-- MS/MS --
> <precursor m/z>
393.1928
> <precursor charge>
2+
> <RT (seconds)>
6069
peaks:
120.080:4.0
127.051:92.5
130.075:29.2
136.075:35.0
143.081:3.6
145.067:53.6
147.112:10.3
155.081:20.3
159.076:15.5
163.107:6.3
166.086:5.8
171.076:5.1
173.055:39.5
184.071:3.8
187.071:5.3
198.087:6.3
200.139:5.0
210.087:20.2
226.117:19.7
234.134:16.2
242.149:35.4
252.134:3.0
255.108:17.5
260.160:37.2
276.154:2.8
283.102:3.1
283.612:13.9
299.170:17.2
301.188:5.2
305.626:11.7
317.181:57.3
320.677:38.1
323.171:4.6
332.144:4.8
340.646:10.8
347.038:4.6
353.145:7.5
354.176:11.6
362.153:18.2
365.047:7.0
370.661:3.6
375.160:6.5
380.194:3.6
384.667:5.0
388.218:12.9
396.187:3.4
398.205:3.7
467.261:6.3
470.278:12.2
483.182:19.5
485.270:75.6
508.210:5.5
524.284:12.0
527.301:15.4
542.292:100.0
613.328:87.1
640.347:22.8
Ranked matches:
  GDAGPAGP[+15.9949]K (0.75)
  something unlisted (0.25)
Fragment assignments: 147.112 is y(1)+; 260.160 is y(2)+; 317.181 is y(3)+; 388.218 is y(4)+; 485.270 is y(5)+; 542.292 is y(6)+; 613.328 is y(7)+; 173.055 is b(2)+; 242.149 is y(2)-H2O+; 299.170 is y(3)-H2O+; 283.102 is b(4)-H2O+; 508.210 is b(7)-H2O+; 226.117 is internal-AGP

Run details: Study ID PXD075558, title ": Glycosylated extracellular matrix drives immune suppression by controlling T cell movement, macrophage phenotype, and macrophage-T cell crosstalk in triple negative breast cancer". Species sampled: Homo sapiens. For digestion, trypsin was used. These spectra were measured on Q Exactive.